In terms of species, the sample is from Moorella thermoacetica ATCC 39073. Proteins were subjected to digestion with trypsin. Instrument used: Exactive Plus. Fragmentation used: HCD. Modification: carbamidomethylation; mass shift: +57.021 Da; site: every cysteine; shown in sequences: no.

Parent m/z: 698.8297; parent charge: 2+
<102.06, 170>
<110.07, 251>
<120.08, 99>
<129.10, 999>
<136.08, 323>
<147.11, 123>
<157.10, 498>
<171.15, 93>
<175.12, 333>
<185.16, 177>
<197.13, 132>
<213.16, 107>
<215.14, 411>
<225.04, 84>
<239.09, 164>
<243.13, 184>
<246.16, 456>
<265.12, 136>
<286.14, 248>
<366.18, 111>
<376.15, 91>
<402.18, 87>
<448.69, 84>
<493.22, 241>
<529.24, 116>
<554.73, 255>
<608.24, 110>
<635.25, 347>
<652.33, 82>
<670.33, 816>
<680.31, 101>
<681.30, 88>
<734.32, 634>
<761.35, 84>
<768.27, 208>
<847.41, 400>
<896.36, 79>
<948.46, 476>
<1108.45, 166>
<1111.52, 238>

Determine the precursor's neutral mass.
In daltons, 1395.645, from (m/z − 1.00728) × 2.

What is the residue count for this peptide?
12 residues in total.

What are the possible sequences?
GVEYTIVNCDAR (99%)

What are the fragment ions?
{"102.06": "E immonium", "129.10": "a2", "136.08": "Y immonium", "157.10": "b2", "175.12": "y1", "185.16": "int(IV-CO)", "197.13": "int(TI-H2O)", "213.16": "int(IV)", "215.14": "int(TI)", "246.16": "y2", "265.12": "int(YT)", "286.14": "b3", "635.25": "y5", "734.32": "y6", "847.41": "y7", "948.46": "y8", "1111.52": "y9"}